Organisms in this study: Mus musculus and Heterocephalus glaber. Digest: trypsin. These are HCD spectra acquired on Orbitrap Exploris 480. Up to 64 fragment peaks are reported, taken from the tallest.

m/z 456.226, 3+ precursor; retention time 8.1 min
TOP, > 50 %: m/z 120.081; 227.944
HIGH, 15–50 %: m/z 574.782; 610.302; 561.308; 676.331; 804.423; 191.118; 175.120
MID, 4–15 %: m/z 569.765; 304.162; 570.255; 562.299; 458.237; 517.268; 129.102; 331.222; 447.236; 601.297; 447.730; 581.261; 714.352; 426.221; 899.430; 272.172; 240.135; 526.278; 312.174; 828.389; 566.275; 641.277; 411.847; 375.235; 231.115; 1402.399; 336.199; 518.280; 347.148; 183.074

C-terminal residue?
R = arginine.

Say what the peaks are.
175.120 y1 +R; 304.162 y2 +Q(deam); 676.331 y5 +DKE; 804.423 y6 +K; 517.268 y8 2+ +TQ; 574.782 y9 2+ +D; 610.302 y10 2+ +A; 566.275 y9-NH3 2+; 601.297 y10-H2O 2+; 191.118 a2; 120.081 imm(F)

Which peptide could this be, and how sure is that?
* FADTQKDKEQ(deam)R - 99%

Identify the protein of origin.
CUGBP Elav-like family member 2 (Celf2, Q9Z0H4, Mus musculus), residues 209 to 219 (other genes whose proteins hold it: 2).